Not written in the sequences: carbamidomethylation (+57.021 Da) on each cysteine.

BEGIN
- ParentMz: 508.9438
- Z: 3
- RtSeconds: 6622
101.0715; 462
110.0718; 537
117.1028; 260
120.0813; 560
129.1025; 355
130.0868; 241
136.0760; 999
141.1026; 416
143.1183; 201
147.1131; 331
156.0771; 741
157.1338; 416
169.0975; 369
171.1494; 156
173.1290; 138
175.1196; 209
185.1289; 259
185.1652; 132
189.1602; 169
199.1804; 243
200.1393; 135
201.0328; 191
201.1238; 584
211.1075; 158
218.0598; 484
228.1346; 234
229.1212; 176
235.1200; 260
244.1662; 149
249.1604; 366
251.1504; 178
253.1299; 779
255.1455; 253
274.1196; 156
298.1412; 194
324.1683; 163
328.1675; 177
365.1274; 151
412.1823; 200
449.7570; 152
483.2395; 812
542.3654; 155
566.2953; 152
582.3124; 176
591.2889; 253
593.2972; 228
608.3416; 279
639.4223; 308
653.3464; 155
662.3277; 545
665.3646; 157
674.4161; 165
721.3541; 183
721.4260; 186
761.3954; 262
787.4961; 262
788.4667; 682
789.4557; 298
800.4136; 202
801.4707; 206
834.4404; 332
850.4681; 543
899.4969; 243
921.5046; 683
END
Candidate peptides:
1. HIPENAVVVEIAPH | 0.99
Chemical formula: C69H109N19O20
Monoisotopic mass: 1523.8096 Da
Precursor error: -0.0 ppm
Cleavages seen: 9 of 13
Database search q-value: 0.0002
Protein match: Fatty acid synthase (FASN, P12276)
Protein positions: 750-763
Taxon: Gallus gallus
Observed mass: 1523.810 Da
Residues the ladder does not order: H1-I2, P3-N5, E10-I11
Identified fragments: y2 253.1299; y1 156.0771; b6 662.3277; immonium H 110.0718; b7 761.3954; y2-H2O 235.1200; b5 591.2889; b2 251.1504; y3 324.1683; y6 665.3646; y5 566.2953

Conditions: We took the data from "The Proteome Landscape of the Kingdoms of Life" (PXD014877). Experimental condition: organism: Gallus gallus; fraction: high-pH fraction 7. The proteins had been digested by trypsin. Acquired on Q Exactive with HCD.